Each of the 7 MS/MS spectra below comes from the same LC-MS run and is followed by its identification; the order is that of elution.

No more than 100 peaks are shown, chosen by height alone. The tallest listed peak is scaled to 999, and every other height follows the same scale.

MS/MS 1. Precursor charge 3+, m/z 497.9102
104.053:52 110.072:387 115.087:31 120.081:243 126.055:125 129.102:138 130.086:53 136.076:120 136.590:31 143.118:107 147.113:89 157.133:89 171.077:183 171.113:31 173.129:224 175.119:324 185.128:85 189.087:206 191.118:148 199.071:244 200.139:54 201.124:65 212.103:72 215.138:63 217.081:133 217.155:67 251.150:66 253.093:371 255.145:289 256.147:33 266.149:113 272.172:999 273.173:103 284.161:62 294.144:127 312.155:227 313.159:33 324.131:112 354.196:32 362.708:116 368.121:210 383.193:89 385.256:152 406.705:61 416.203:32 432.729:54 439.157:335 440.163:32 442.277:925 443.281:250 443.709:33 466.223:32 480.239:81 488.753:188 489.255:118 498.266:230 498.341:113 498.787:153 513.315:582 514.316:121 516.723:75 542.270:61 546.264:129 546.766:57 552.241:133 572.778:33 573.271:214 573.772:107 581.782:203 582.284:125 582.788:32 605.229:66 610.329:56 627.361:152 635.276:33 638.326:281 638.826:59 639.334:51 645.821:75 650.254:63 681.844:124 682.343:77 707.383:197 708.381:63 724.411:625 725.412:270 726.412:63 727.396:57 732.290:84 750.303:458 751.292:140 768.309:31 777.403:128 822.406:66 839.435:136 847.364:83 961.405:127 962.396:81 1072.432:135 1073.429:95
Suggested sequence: ESLADHDPNAGIPR
How sure: 0.99
Close rivals: -
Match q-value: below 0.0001 | Protein match: Sarcosine oxidase, alpha subunit family (Pden_0515, A1AZD3) | Neutral mass: 1490.709 Da
Fragment annotation: [(110.072, "H immonium"), (136.590, "y2++"), (143.118, "internal GI-CO"), (157.133, "internal LA-CO"), (171.113, "internal GI"), (173.129, "internal SL-CO"), (175.119, "y1"), (185.128, "internal LA"), (189.087, "a2"), (199.071, "b2-H2O"), (201.124, "internal SL"), (212.103, "internal PN"), (217.081, "b2"), (253.093, "internal DH"), (255.145, "y2-NH3"), (256.147, "y2-NH3 iso1"), (272.172, "y2"), (273.173, "y2 iso1"), (312.155, "b3-H2O"), (313.159, "b3-H2O iso1"), (324.131, "internal ADH"), (354.196, "y7-NH3++"), (362.708, "y7++"), (368.121, "internal DHD"), (383.193, "b4-H2O"), (385.256, "y3"), (439.157, "internal ADHD"), (440.163, "internal ADHD iso1"), (442.277, "y4"), (443.281, "y4 iso1"), (480.239, "y9-NH3++"), (488.753, "y9++"), (489.255, "y9++ iso1"), (513.315, "y5"), (514.316, "y5 iso1"), (516.723, "b10-H2O++"), (546.264, "y10++"), (546.766, "y10++ iso1"), (572.778, "y11-H2O++"), (573.271, "y11-NH3++"), (573.772, "y11-NH3++ iso1"), (581.782, "y11++"), (582.284, "y11++ iso1"), (582.788, "y11++ iso2"), (610.329, "y6-NH3"), (627.361, "y6"), (635.276, "b6-H2O"), (638.326, "y12++"), (638.826, "y12++ iso1"), (681.844, "y13++"), (682.343, "y13++ iso1"), (707.383, "y7-NH3"), (708.381, "y7-NH3 iso1"), (724.411, "y7"), (725.412, "y7 iso1"), (726.412, "y7 iso2"), (750.303, "b7-H2O"), (768.309, "b7"), (822.406, "y8-NH3"), (839.435, "y8"), (847.364, "b8-H2O"), (961.405, "b9-H2O"), (962.396, "b9-NH3")]

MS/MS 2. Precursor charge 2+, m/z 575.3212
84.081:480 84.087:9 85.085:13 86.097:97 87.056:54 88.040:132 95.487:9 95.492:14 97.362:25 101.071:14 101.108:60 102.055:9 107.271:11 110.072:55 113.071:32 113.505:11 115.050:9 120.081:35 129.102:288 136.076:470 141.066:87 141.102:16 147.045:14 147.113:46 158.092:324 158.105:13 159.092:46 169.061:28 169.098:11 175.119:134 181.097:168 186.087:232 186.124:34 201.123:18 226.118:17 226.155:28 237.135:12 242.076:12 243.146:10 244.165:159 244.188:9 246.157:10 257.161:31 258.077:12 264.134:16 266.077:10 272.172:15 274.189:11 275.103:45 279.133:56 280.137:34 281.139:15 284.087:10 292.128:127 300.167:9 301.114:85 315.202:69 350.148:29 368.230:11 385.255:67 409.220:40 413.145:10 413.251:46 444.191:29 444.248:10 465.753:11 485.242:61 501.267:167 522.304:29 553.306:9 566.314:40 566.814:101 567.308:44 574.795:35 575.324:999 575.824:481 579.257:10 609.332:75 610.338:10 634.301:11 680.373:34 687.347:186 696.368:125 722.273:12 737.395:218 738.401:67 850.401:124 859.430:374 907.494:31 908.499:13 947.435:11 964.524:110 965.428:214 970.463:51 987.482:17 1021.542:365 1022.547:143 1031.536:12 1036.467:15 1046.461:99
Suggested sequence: KGGGIGASFTVR
How sure: 0.99
Close rivals: -
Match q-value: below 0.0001 | Protein match: Large ribosomal subunit protein bL19 (rplS, A1B8V6) | Neutral mass: 1148.628 Da
Fragment annotation: [(84.081, "K-NH3 immonium"), (85.085, "K-NH3 immonium iso1"), (86.097, "L/I immonium"), (101.108, "a1"), (120.081, "F immonium"), (158.092, "y1-NH3"), (169.098, "b2-NH3"), (175.119, "y1"), (186.124, "b2"), (226.118, "b3-NH3"), (243.146, "b3"), (257.161, "y2-NH3"), (272.172, "a4"), (274.189, "y2"), (300.167, "b4"), (385.255, "a5"), (413.251, "b5"), (522.304, "y4"), (566.314, "parent-H2O++"), (566.814, "parent-NH3++"), (575.324, "parent++"), (575.824, "parent++ iso1"), (609.332, "y5"), (610.338, "y5 iso1"), (680.373, "y6"), (737.395, "y7"), (738.401, "y7 iso1"), (859.430, "b10-NH3"), (907.494, "y9"), (908.499, "y9 iso1"), (964.524, "y10"), (1021.542, "y11"), (1022.547, "y11 iso1")]
Probable second peptide in the scan: NADYWGEAPK [z=2] - y1 147.113, b2 186.087, y2 244.165, b3 301.114, y3 315.202, y4 444.248, y5 501.267, y6 687.347

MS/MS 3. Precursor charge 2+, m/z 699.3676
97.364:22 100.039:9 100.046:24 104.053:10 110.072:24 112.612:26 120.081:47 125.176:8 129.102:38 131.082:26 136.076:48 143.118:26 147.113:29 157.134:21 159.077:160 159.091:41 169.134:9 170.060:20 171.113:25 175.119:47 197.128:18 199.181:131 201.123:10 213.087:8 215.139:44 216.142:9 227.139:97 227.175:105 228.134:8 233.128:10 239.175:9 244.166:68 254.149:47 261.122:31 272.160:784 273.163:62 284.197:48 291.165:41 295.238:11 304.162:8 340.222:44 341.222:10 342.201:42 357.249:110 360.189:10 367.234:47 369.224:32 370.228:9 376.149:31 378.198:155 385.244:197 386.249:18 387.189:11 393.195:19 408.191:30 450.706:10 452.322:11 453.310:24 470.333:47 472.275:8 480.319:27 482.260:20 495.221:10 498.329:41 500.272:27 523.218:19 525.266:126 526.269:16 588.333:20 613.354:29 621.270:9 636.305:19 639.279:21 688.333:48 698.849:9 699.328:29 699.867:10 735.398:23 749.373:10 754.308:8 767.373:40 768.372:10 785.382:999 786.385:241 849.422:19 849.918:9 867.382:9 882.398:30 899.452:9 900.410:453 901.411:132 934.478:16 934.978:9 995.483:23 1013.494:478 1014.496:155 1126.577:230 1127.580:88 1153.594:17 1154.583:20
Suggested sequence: TGLLLDPYFSGSK
How sure: 0.99
Close rivals: -
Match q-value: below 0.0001 | Protein match: Glycerol kinase (glpK, A1BAA6) | Neutral mass: 1396.721 Da
Fragment annotation: [(120.081, "F immonium"), (129.102, "y1-H2O"), (131.082, "a2"), (136.076, "Y immonium"), (143.118, "internal GL-CO"), (147.113, "y1"), (159.077, "b2"), (171.113, "internal GL"), (199.181, "internal LL-CO"), (213.087, "internal DP"), (227.175, "internal LL"), (233.128, "internal PY-CO"), (244.166, "a3"), (254.149, "b3-H2O"), (261.122, "internal PY"), (272.160, "b3"), (273.163, "b3 iso1"), (284.197, "internal GLL"), (291.165, "y3"), (342.201, "internal LLD"), (357.249, "a4"), (360.189, "y4-H2O"), (367.234, "b4-H2O"), (376.149, "internal DPY"), (378.198, "y4"), (385.244, "b4"), (386.249, "b4 iso1"), (393.195, "y7++"), (408.191, "internal PYF"), (450.706, "y8++"), (470.333, "a5"), (480.319, "b5-H2O"), (495.221, "internal PYFS"), (498.329, "b5"), (523.218, "internal DPYF"), (525.266, "y5"), (526.269, "y5 iso1"), (613.354, "b6"), (639.279, "internal PYFSGS"), (688.333, "y6"), (767.373, "y7-H2O"), (768.372, "y7-H2O iso1"), (785.382, "y7"), (786.385, "y7 iso1"), (882.398, "y8-H2O"), (900.410, "y8"), (901.411, "y8 iso1"), (995.483, "y9-H2O"), (1013.494, "y9"), (1014.496, "y9 iso1"), (1126.577, "y10"), (1127.580, "y10 iso1")]

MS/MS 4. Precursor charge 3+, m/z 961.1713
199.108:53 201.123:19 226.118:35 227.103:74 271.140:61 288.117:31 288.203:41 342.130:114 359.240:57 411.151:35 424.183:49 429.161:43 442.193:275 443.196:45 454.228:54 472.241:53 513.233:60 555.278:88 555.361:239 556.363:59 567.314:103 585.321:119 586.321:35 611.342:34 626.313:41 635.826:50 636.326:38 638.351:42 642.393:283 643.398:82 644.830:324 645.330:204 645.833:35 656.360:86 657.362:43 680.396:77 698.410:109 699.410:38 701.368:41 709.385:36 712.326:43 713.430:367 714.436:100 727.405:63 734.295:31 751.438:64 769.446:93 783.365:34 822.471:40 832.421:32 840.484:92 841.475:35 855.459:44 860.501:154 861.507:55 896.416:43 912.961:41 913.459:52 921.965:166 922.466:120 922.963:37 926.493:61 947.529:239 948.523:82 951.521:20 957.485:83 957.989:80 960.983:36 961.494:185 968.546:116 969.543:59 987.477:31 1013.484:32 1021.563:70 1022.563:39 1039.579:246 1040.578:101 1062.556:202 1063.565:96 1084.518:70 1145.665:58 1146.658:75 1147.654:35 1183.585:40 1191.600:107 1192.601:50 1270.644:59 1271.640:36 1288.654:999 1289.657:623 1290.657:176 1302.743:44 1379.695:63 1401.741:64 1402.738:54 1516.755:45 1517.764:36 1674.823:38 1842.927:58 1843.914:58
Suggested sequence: LATADLLAAQAPAGTDLPEDSFASPVALR
How sure: 0.99
Close rivals: -
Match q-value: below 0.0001 | Protein match: Sel1 domain protein repeat-containing protein (Pden_4745, A1BBB2) | Neutral mass: 2880.492 Da
Fragment annotation: [(199.108, "internal PE-CO"), (226.118, "internal PAG"), (227.103, "internal PE"), (271.140, "internal AAQ"), (288.117, "internal TAD"), (288.203, "y2"), (342.130, "internal PED"), (359.240, "y3"), (429.161, "internal PEDS"), (442.193, "internal PAGTD"), (443.196, "internal PAGTD iso1"), (454.228, "b5-H2O"), (472.241, "b5"), (555.278, "internal PAGTDL"), (555.361, "y5"), (556.363, "y5 iso1"), (567.314, "b6-H2O"), (585.321, "b6"), (586.321, "b6 iso1"), (635.826, "y12-H2O++"), (636.326, "y12-H2O++ iso1"), (642.393, "y6"), (643.398, "y6 iso1"), (644.830, "y12++"), (645.330, "y12++ iso1"), (645.833, "y12++ iso2"), (680.396, "b7-H2O"), (698.410, "b7"), (699.410, "b7 iso1"), (701.368, "y13++"), (713.430, "y7"), (714.436, "y7 iso1"), (751.438, "b8-H2O"), (769.446, "b8"), (822.471, "b9-H2O"), (840.484, "b9"), (860.501, "y8"), (861.507, "y8 iso1"), (912.961, "y18-H2O++"), (913.459, "y18-NH3++"), (921.965, "y18++"), (922.466, "y18++ iso1"), (922.963, "y18++ iso2"), (947.529, "y9"), (951.521, "b10-NH3"), (957.485, "y19++"), (957.989, "y19++ iso1"), (968.546, "b10"), (969.543, "b10 iso1"), (1021.563, "b11-H2O"), (1022.563, "b11-H2O iso1"), (1039.579, "b11"), (1040.578, "b11 iso1"), (1062.556, "y10"), (1063.565, "y10 iso1"), (1191.600, "y11"), (1192.601, "y11 iso1"), (1270.644, "y12-H2O"), (1271.640, "y12-H2O iso1"), (1288.654, "y12"), (1289.657, "y12 iso1"), (1290.657, "y12 iso2"), (1401.741, "y13"), (1402.738, "y13 iso1"), (1516.755, "y14"), (1517.764, "y14 iso1"), (1674.823, "y16"), (1842.927, "y18")]

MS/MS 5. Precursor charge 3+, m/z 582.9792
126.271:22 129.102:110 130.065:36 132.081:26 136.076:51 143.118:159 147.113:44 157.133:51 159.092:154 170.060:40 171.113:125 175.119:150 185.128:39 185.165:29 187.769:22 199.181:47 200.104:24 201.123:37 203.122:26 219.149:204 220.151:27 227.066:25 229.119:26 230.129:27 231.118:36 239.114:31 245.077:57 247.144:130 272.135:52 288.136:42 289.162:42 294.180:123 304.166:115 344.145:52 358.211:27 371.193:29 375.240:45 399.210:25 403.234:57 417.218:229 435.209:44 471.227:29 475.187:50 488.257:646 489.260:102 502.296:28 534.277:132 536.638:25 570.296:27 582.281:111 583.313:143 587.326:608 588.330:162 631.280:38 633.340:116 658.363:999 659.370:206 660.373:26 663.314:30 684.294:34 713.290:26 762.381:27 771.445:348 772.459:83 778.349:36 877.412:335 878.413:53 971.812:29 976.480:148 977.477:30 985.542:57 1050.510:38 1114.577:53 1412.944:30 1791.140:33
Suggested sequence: VFGVMVEDVIAVAQNR
How sure: 0.99
Close rivals: -
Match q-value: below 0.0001 | Protein match: Deoxyguanosinetriphosphate triphosphohydrolase-like protein (Pden_0927, A1B0J4) | Neutral mass: 1745.916 Da
Fragment annotation: [(143.118, "internal AV-CO"), (157.133, "internal IA-CO"), (171.113, "internal AV"), (175.119, "y1"), (185.128, "internal IA"), (200.104, "internal AQ"), (201.123, "internal VE-CO"), (203.122, "internal VM-CO"), (219.149, "a2"), (220.151, "a2 iso1"), (227.066, "internal ED-H2O"), (229.119, "internal VE"), (231.118, "internal VM"), (245.077, "internal ED"), (247.144, "b2"), (272.135, "y2-NH3"), (288.136, "internal GVM"), (289.162, "y2"), (304.166, "b3"), (344.145, "internal VED"), (375.240, "a4"), (399.210, "y3-H2O"), (403.234, "b4"), (417.218, "y3"), (435.209, "internal FGVM"), (471.227, "y4-NH3"), (475.187, "internal MVED"), (488.257, "y4"), (489.260, "y4 iso1"), (534.277, "b5"), (570.296, "y5-NH3"), (587.326, "y5"), (588.330, "y5 iso1"), (633.340, "b6"), (658.363, "y6"), (659.370, "y6 iso1"), (660.373, "y6 iso2"), (762.381, "b7"), (771.445, "y7"), (877.412, "b8"), (878.413, "b8 iso1"), (976.480, "b9"), (977.477, "b9 iso1"), (985.542, "y9"), (1114.577, "y10")]

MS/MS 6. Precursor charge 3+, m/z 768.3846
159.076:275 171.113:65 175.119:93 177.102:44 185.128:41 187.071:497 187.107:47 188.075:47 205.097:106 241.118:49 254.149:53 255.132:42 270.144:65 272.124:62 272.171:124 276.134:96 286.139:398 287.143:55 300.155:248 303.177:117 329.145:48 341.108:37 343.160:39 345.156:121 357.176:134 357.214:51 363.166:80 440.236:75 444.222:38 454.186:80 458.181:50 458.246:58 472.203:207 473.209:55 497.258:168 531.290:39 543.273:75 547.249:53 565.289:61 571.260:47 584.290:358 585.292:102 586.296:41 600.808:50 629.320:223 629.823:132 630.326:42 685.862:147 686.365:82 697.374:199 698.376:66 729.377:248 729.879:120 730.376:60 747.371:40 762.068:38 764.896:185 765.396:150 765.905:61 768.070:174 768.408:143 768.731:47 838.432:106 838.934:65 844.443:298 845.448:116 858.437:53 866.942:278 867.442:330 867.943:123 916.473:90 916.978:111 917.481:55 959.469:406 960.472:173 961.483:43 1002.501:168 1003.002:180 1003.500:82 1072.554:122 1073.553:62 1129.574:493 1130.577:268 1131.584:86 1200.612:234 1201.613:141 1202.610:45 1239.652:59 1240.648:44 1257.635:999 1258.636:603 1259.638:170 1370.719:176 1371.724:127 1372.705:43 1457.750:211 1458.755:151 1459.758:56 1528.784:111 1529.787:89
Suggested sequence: DALGDVGFASIGAGLDFLSGHQR
How sure: 0.99
Close rivals: -
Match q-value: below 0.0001 | Protein match: Glycosyl transferase, WecB/TagA/CpsF family (Pden_0834, A1B0A2) | Neutral mass: 2302.132 Da
Fragment annotation: [(159.076, "a2"), (171.113, "internal LG"), (175.119, "y1"), (177.102, "internal GF-CO"), (185.128, "internal AL"), (187.071, "b2"), (188.075, "b2 iso1"), (205.097, "internal GF"), (272.124, "internal GDV"), (276.134, "internal GFA"), (286.139, "internal LGD"), (287.143, "internal LGD iso1"), (300.155, "b3"), (303.177, "y2"), (329.145, "internal GDVG"), (357.176, "b4"), (363.166, "internal GFAS"), (440.236, "y3"), (472.203, "b5"), (473.209, "b5 iso1"), (497.258, "y4"), (565.289, "y10++"), (584.290, "y5"), (585.292, "y5 iso1"), (586.296, "y5 iso2"), (600.808, "y11++"), (629.320, "y12++"), (629.823, "y12++ iso1"), (630.326, "y12++ iso2"), (685.862, "y13++"), (686.365, "y13++ iso1"), (697.374, "y6"), (698.376, "y6 iso1"), (729.377, "y14++"), (729.879, "y14++ iso1"), (730.376, "y14++ iso2"), (764.896, "y15++"), (765.396, "y15++ iso1"), (765.905, "y15++ iso2"), (838.432, "y16++"), (838.934, "y16++ iso1"), (844.443, "y7"), (845.448, "y7 iso1"), (866.942, "y17++"), (867.442, "y17++ iso1"), (867.943, "y17++ iso2"), (916.473, "y18++"), (916.978, "y18++ iso1"), (917.481, "y18++ iso2"), (959.469, "y8"), (960.472, "y8 iso1"), (961.483, "y8 iso2"), (1002.501, "y20++"), (1003.002, "y20++ iso1"), (1003.500, "y20++ iso2"), (1072.554, "y9"), (1073.553, "y9 iso1"), (1129.574, "y10"), (1130.577, "y10 iso1"), (1131.584, "y10 iso2"), (1200.612, "y11"), (1201.613, "y11 iso1"), (1202.610, "y11 iso2"), (1257.635, "y12"), (1258.636, "y12 iso1"), (1259.638, "y12 iso2"), (1370.719, "y13"), (1371.724, "y13 iso1"), (1457.750, "y14"), (1458.755, "y14 iso1"), (1459.758, "y14 iso2"), (1528.784, "y15"), (1529.787, "y15 iso1")]

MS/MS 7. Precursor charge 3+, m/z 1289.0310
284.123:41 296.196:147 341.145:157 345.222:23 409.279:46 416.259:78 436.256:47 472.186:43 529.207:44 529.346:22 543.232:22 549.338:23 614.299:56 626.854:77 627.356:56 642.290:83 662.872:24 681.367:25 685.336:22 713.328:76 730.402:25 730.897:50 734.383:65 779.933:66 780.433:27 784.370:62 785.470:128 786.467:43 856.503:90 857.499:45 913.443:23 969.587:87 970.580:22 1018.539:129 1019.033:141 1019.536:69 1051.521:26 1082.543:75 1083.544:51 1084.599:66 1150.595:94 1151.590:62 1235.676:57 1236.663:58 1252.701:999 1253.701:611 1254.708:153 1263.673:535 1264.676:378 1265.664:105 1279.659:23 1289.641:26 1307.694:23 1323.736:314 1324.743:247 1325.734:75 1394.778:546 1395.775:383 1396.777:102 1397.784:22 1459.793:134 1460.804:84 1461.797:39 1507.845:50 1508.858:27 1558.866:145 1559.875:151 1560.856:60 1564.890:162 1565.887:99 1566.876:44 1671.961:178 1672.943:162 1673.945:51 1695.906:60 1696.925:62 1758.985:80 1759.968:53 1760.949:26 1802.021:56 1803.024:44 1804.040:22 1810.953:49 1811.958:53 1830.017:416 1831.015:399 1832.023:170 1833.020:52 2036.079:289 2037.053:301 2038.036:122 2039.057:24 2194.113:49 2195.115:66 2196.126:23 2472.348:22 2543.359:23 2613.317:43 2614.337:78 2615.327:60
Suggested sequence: VIDYSRPYGVIPVVISAPQDMGIAAPADLAGQALAVAR
How sure: 0.99
Close rivals: -
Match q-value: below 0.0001 | Protein match: Amino acid ABC transporter substrate-binding protein, PAAT family (Pden_4667, A1BB34) | Neutral mass: 3864.071 Da
Fragment annotation: [(284.123, "internal PAD"), (296.196, "internal PVV"), (341.145, "internal PQD"), (345.222, "y3"), (409.279, "internal VIPV"), (416.259, "y4"), (472.186, "internal PQDM"), (529.207, "internal PQDMG"), (529.346, "y5"), (626.854, "y13++"), (627.356, "y13++ iso1"), (642.290, "internal PQDMGI"), (730.402, "b13++"), (734.383, "b6"), (779.933, "b14++"), (780.433, "b14++ iso1"), (785.470, "y8"), (786.467, "y8 iso1"), (856.503, "y9"), (857.499, "y9 iso1"), (969.587, "y10"), (1018.539, "y21++"), (1019.033, "y21++ iso1"), (1019.536, "y21++ iso2"), (1051.521, "b9"), (1084.599, "y11"), (1150.595, "b10"), (1151.590, "b10 iso1"), (1235.676, "y13-NH3"), (1252.701, "y13"), (1253.701, "y13 iso1"), (1254.708, "y13 iso2"), (1263.673, "b11"), (1264.676, "b11 iso1"), (1323.736, "y14"), (1324.743, "y14 iso1"), (1394.778, "y15"), (1395.775, "y15 iso1"), (1396.777, "y15 iso2"), (1397.784, "y15 iso3"), (1459.793, "b13"), (1460.804, "b13 iso1"), (1461.797, "b13 iso2"), (1507.845, "y16"), (1508.858, "y16 iso1"), (1558.866, "b14"), (1559.875, "b14 iso1"), (1564.890, "y17"), (1565.887, "y17 iso1"), (1671.961, "b15"), (1695.906, "y18"), (1758.985, "b16"), (1760.949, "b35++"), (1802.021, "a17"), (1803.024, "a17 iso1"), (1804.040, "a17 iso2"), (1810.953, "y19"), (1811.958, "y19 iso1"), (1830.017, "b17"), (1831.015, "b17 iso1"), (1832.023, "b17 iso2"), (1833.020, "b17 iso3"), (2036.079, "y21"), (2194.113, "y23"), (2195.115, "y23 iso1"), (2196.126, "y23 iso2")]

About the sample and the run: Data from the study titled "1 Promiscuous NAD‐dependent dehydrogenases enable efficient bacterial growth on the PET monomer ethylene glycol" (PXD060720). This one is from Paracoccus denitrificans SD1. Experimental condition: material: cells. The peptides result from digestion with trypsin. Spectra were recorded on Orbitrap Exploris 480 using HCD fragmentation.